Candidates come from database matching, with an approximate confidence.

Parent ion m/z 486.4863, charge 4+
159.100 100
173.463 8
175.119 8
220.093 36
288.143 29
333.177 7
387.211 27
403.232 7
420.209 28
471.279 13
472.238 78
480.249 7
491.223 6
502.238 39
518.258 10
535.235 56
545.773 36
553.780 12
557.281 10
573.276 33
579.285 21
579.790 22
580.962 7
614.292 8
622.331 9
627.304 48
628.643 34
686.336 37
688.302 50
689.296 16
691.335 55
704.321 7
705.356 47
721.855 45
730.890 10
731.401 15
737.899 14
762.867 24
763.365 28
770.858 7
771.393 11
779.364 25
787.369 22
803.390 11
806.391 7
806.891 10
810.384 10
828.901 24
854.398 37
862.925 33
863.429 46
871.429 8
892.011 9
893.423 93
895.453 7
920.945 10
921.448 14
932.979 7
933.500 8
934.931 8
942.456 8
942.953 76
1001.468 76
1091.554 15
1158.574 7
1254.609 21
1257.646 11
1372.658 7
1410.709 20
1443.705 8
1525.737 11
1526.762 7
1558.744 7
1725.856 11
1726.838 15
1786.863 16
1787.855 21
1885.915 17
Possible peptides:
1) SDLSDRYFRVDADVER: 99%
Monoisotopic mass: 1941.9181 Da | Mass error: -1.0 ppm | Intensity explained: 73% | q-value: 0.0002 | Source protein: Protein FAM110B (Fam110b, Q8C739)
Identified fragments: z(1) (159.10) | c(15)++ (893.42) | z(8)++ (472.24) | c(8) (1001.47) | c(5) (535.24) | c(6) (691.34) | z(6) (688.30) | z(10)++ (627.30) | z(11)++ (705.36) | z(14)++ isotope (863.43) | c(12)++ (721.86) | z(4) (502.24) | c(11)++ (686.34) | c(7) (854.40) | z(9)++ (545.77) | c(2) (220.09) | z(5) (573.28) | z(14)++ (862.93) | z(2) (288.14) | c(4) (420.21) | z(12)++ isotope (763.37) | z(3) (387.21) | c(13)++ (779.36) | c(14)++ (828.90) | z(12)++ (762.87) | z(7) (787.37) | c(9)++ isotope (579.79) | z(10)+H (1254.61) | c(9)++ (579.29) | z(11)+H (1410.71) | y(7) (803.39) | z(12)+H (1525.74) | z(14)+H (1725.86) | y(4) (518.26) | z(13)++ isotope (806.89) | y(1) (175.12) | z(13)++ (806.39) | y(3) (403.23) | c(3) (333.18) | y(6) (704.32)

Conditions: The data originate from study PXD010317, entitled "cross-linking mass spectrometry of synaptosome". organism=Mus musculus. Experimental condition: run type: fraction series; strain: C57BL/6; material: hippocampus; extract: synaptosome fraction; treatment: DSSO cross-linking; fraction: SCX fraction 19. Digestion enzyme: trypsin. These are ETD spectra acquired on LTQ Orbitrap Elite.